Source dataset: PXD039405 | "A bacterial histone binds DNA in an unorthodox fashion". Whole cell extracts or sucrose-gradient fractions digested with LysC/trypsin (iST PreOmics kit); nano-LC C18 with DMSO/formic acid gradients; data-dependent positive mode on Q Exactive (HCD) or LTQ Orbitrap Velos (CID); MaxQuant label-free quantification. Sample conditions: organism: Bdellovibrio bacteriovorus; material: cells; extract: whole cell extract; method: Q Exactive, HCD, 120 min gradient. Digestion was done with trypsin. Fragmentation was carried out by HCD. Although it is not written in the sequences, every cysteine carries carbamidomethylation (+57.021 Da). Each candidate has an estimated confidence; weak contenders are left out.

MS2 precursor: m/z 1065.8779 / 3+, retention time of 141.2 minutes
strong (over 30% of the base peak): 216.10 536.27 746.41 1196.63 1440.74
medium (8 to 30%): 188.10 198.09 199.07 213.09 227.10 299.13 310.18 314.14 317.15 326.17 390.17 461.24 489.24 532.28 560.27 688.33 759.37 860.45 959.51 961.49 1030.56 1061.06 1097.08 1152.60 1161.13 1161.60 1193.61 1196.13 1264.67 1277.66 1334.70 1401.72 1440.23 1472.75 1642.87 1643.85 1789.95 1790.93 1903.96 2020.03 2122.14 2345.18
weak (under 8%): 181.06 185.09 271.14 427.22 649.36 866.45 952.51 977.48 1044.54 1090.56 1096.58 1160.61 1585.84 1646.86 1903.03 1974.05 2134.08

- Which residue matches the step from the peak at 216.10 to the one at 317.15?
  The distance between the peaks is 101.05, which fits the residue mass of threonine (T), 101.05.

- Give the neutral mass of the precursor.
  The value is 3194.612 Da, the product of (m/z − 1.00728) and 3.

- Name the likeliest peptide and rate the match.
  NTTPDLYAQAFALFGLAHAYAVNPLPEYK, firm

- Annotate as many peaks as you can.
  y4 536.27 | b2 216.10 | y26^2+ isotope 1440.74 | y22^2+ isotope 1196.63 | y6 746.41 | int(PDL) 326.17 | int(PD) 213.09 | y2 310.18 | y7 860.45 | y12 1401.72 | y15 1642.87 | y11 1264.67 | y13 1472.75 | b2-H2O 198.09 | b3-H2O 299.13 | y10 1193.61 | y26^2+ 1440.23 | b2-NH3 199.07 | int(PDLY) 489.24 | y20^2+ isotope 1097.08 | y22^2+ 1196.13 | y16 1789.95 | int(PE) 227.10 | y23^2+ 1277.66 | int(PDLYAQ) 688.33 | a2 188.10 | y9 1030.56 | int(PEY) 390.17 | int(PDLYA) 560.27 | y8 959.51 | b3 317.15 | y19^2+ 1061.06 | int(TPD) 314.14 | y17 1903.03 | y21^2+ 1160.61 | y20^2+ 1096.58 | int(AQA) 271.14 | int(PD-CO) 185.09 | y18 1974.05 | int(TPDL) 427.22 | y14 1585.84 | y5 649.36